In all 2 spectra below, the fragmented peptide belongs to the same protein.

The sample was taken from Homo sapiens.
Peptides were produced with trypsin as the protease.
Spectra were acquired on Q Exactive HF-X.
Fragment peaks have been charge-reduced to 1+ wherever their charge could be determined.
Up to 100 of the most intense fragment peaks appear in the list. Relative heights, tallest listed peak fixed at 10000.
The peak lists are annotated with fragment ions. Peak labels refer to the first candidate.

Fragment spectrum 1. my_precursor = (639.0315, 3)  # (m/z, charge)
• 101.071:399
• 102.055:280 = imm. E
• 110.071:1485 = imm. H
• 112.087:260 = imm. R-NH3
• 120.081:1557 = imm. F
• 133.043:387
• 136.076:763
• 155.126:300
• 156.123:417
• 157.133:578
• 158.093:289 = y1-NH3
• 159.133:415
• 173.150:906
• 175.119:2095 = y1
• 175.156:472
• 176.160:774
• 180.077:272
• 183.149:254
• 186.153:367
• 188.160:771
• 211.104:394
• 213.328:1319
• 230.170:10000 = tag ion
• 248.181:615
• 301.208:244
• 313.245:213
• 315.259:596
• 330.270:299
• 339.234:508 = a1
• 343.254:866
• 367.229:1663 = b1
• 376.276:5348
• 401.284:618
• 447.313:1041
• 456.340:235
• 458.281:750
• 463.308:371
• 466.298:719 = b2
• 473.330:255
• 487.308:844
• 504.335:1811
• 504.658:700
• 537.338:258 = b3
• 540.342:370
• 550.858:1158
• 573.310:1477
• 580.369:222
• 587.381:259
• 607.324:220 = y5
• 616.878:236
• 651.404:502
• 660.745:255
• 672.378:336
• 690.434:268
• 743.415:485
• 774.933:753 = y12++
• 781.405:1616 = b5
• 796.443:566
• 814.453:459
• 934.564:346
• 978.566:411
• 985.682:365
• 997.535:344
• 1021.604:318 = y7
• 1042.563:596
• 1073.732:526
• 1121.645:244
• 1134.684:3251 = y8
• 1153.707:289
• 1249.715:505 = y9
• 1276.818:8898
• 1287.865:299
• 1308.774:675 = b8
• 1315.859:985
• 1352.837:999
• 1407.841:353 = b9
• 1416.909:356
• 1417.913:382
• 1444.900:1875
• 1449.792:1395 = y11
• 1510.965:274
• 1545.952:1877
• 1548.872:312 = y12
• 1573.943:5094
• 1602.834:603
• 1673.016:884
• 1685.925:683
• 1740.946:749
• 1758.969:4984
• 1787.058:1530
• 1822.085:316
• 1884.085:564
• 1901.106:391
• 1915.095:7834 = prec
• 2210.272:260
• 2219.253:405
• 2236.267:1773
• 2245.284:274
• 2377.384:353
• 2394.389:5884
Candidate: [TMT6plex]-HVAEDLGK[TMT6plex]VFGER (99%)

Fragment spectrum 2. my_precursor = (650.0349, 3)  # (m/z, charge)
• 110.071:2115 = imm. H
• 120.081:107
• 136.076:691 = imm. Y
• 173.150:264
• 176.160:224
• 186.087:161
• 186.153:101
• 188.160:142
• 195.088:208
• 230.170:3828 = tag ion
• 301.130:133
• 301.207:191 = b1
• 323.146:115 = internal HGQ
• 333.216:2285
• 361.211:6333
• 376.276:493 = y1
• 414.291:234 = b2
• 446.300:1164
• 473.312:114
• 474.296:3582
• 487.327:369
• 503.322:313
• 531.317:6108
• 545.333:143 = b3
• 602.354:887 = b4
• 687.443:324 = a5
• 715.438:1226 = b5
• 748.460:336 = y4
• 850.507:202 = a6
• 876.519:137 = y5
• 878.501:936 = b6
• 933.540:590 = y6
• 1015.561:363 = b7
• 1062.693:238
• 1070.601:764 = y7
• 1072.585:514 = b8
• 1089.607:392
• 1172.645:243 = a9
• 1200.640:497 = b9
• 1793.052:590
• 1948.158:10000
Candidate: [TMT6plex]-ALMGLYHGQVLC[Carbamidomethyl]K[TMT6plex] (99%)

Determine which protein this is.
Trifunctional enzyme subunit alpha, mitochondrial (HADHA, P40939).

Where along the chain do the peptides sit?
ALMGLYHGQVLCK (338-350), HVAEDLGKVFGER (598-610).

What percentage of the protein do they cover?
A total of 26 of 763 residues (3%).